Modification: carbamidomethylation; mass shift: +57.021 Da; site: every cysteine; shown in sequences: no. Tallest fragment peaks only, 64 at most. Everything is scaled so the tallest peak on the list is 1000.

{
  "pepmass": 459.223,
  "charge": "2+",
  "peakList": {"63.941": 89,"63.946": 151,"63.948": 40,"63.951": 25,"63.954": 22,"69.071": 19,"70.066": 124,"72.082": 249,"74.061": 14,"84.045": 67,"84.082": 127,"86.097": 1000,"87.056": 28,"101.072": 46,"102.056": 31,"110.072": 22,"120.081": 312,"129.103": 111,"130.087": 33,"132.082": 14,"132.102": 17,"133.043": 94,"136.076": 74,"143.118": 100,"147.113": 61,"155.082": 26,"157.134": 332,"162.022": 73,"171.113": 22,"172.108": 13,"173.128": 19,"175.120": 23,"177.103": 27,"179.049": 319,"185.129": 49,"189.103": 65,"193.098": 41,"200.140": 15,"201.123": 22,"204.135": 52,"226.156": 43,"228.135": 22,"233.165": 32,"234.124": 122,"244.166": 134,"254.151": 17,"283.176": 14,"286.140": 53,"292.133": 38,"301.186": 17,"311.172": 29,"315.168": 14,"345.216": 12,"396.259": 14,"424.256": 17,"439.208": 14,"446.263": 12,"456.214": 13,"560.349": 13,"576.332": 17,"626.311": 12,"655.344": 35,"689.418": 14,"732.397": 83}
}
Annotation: y1 179.049, y2 292.133, b2 171.113, b5 424.256, b7 626.311, a2 143.118, a5 396.259, internal PGV 254.151, internal GPGV 311.172, Imm-P 70.066, Imm-V 72.082, Imm-L/I 86.097, Imm-C(cam) 133.043
Peptide: LGPGVSDIC 45%; else another sequence or form 55%
Neutral mass: 916.431 Da

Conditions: Source organism: Mus musculus. Recorded for this sample: strain: NOD; material: pancreatic islets. Enzymatic digestion was performed using trypsin. The instrument in this experiment was timsTOF. Peaks come from MaxQuant's processed lists, in which most multiply charged fragments are given as 1+.